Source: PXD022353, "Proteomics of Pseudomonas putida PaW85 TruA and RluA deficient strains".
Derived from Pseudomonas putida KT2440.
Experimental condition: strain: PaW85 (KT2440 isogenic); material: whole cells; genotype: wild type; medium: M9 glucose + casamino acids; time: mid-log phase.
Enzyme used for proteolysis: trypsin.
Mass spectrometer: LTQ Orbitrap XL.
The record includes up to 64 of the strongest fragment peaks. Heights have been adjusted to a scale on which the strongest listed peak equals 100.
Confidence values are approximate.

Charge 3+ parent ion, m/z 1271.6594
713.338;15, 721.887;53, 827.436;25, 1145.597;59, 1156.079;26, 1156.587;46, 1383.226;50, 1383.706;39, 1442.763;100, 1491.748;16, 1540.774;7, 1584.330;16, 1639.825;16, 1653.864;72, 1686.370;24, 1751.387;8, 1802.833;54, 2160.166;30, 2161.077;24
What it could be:
  AGLAEGFSTTIWTRPSGSLLNPNPSLGAQMLQADLAK: 60%
  another sequence or form: 40%
Fragment annotation: 721.887 is y14^2+ | 827.436 is y16^2+ | 1145.597 is y11 | 1383.226 is y26^2+ | 1442.763 is y14 | 1491.748 is b14 | 1584.330 is y30^2+ | 1639.825 is b32-H2O^2+ | 1653.864 is y16 | 1686.370 is y32^2+